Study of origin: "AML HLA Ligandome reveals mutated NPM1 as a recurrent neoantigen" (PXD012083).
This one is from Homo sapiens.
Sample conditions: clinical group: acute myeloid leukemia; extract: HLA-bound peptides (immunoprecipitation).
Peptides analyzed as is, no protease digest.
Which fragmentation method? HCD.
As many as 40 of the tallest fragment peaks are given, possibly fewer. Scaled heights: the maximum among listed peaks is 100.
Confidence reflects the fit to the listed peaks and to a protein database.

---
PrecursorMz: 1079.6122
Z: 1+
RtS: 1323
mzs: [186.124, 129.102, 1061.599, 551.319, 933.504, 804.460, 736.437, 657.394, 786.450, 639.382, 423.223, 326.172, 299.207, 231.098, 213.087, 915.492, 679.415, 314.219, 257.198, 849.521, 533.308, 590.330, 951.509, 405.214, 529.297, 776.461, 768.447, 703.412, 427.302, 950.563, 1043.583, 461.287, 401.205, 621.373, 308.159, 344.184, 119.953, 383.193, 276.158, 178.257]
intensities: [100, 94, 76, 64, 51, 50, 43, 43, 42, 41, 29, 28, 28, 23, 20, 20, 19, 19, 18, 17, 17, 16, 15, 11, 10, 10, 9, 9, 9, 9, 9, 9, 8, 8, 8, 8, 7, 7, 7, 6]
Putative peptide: ETIGKKFEK
Confidence: near certain, 99%
Monoisotopic mass: 1078.6023 Da
Precursor error: +2.5 ppm
Matched intensity: 86%
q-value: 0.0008
Source protein: X-ray repair cross-complementing protein 5 (XRCC5, P13010)
Protein positions: 121-129
Assignments: y1-H2O = 129.102 | internal-GK = 186.124 | b2 = 231.098 | internal-KK = 257.198 | y2 = 276.158 | internal-IGK = 299.207 | internal-GKK = 314.219 | b3 = 344.184 | b4-H2O = 383.193 | b4 = 401.205 | y3-H2O = 405.214 | y3 = 423.223 | internal-IGKK = 427.302 | internal-GKKF = 461.287 | b5 = 529.297 | y4-H2O = 533.308 | y4 = 551.319 | b6-H2O = 639.382 | b6 = 657.394 | y5 = 679.415 | y6 = 736.437 | b7-H2O = 786.450 | b7 = 804.460 | y7 = 849.521 | b8-H2O = 915.492 | b8 = 933.504 | y8 = 950.563 | parent-H2O = 1061.599